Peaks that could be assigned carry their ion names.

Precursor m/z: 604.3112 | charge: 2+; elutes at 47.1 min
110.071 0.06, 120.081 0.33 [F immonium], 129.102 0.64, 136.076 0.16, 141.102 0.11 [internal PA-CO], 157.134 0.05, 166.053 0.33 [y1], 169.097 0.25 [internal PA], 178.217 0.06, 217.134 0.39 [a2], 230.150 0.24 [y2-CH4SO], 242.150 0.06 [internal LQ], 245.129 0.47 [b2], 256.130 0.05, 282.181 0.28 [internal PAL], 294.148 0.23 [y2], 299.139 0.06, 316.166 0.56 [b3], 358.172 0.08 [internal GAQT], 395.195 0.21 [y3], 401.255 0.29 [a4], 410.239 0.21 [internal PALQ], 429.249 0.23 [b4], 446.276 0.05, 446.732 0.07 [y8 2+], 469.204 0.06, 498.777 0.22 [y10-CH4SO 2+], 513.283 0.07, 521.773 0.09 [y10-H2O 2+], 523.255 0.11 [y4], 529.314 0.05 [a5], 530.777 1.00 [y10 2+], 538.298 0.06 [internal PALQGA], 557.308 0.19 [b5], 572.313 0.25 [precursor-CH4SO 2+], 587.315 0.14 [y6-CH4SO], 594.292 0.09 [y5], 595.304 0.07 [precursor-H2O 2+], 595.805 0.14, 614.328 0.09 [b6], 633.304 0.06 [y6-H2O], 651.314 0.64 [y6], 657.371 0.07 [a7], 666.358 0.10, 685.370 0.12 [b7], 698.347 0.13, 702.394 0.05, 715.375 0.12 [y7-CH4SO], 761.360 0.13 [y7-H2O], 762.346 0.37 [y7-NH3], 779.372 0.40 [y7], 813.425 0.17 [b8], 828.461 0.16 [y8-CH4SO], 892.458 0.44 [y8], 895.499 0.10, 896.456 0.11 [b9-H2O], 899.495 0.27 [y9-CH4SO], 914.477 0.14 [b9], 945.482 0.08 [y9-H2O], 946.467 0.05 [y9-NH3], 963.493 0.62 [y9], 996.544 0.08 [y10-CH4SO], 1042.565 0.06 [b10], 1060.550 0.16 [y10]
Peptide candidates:
* FPALQGAQTKM[+15.9949]	99%
Calculated mass: 1206.6067 Da | Error: +1.0 ppm | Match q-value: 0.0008 | Protein match: Tryptophan--tRNA ligase, cytoplasmic (WARS1, P23381) | Species: Homo sapiens | Measured neutral mass: 1206.608 Da | Residues whose order the peaks leave open: none

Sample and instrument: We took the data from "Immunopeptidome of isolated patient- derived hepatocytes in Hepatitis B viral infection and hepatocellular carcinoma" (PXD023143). In terms of species, the sample is from Homo sapiens. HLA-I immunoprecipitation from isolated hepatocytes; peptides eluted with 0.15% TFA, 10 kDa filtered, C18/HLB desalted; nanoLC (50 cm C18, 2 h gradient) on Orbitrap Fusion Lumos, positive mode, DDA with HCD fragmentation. Conditions of this sample: extract: HLA-I bound peptides (immunoprecipitation). The peptides under study were measured in the absence of a protease digestion step. Note that the data were acquired on Orbitrap Fusion Lumos with HCD fragmentation.